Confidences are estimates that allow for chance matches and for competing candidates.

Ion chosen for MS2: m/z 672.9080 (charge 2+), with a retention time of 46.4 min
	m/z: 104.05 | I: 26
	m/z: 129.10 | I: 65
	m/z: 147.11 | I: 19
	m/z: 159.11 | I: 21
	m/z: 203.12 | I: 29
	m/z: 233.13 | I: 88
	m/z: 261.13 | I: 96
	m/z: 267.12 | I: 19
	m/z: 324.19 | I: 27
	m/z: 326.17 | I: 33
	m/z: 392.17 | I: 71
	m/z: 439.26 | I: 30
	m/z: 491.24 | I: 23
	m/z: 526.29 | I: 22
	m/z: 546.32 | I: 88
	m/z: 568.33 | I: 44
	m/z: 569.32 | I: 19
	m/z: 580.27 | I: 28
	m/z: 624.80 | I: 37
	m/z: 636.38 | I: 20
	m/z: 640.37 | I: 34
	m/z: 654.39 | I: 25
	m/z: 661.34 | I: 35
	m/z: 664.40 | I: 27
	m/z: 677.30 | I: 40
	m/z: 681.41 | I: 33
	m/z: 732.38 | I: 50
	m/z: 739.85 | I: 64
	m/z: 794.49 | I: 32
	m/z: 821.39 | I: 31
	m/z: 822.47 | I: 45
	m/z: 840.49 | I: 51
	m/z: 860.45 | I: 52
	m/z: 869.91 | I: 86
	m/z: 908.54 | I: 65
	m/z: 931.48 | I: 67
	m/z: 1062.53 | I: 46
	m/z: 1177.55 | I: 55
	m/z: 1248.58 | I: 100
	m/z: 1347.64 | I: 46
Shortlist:
#1 [Gln->pyro-Glu]-QVLLNLIHNGLK: good
Modifications: cyclisation to pyroglutamate on the N-terminus
Cleavages seen: 6 of 11
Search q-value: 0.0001
Observed mass: 1343.801 Da
Peak identities: y1 = 147.11; y5 = 568.33; y6 = 681.41; y7 = 794.49; y8 = 908.54; b3 = 324.19; b6 = 664.40; y1-H2O = 129.10
Probable co-eluting peptide: SVKPLDLSLPYMVADMAQADWGRK, charge 4, m/z 673.60; its peaks: y4 = 546.32; b6 = 640.37; y5 = 661.34; y6 = 732.38; b8 = 840.49; y7 = 860.45; y8 = 931.48; y9 = 1062.53; y10 = 1177.55; y11 = 1248.58

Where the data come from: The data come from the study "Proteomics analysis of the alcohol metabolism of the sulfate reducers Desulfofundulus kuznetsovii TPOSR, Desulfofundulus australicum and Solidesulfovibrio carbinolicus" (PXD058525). The sample: material: cells; genotype: wild type; treatment: electron donor: methanol; dose: 20 mM; medium: sulfate basal medium with cobalt and vitamin B12; time: mid-exponential phase. Enzymatic digestion was performed using trypsin. Instrument: Orbitrap Exploris 480, HCD.